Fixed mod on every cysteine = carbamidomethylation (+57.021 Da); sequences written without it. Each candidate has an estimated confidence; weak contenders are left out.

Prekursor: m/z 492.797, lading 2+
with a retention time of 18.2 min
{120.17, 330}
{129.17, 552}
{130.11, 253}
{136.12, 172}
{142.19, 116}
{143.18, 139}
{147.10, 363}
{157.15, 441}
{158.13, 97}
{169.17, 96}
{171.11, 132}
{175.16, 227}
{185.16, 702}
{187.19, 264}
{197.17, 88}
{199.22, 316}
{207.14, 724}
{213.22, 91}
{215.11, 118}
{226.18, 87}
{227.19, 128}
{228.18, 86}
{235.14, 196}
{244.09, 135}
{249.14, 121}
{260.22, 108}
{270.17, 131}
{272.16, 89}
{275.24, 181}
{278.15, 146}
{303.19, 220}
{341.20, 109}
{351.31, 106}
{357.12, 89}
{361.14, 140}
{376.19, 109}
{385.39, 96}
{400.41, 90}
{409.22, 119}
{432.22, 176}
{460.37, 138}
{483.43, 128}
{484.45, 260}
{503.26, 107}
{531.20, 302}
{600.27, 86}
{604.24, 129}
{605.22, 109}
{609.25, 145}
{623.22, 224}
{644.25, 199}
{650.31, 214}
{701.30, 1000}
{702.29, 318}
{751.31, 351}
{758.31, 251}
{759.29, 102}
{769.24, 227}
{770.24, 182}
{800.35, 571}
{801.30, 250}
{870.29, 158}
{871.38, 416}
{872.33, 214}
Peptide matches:
* IAVGLVEQR 0.99
Modifications: none; Molecular formula: C43H77N13O13; Bond coverage: 8 of 8; Neutral mass: 983.579 Da; Residues whose order the peaks leave open: none
Annotated peaks: 157.15 a2, 175.16 y1, 185.16 b2, 303.19 y2, 341.20 b4, 351.31 y6^2+, 432.22 y3, 531.20 y4, 644.25 y5, 701.30 y6, 702.29 y6 isotope, 800.35 y7, 801.30 y7 isotope, 871.38 y8, 872.33 y8 isotope

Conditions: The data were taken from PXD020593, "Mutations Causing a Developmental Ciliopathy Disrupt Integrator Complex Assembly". The study covers Drosophila melanogaster and Homo sapiens. The sample: strain: S2. The protease here was trypsin. What were the spectra measured on? Orbitrap Fusion. Expect fragment mass errors of up to 0.5 m/z.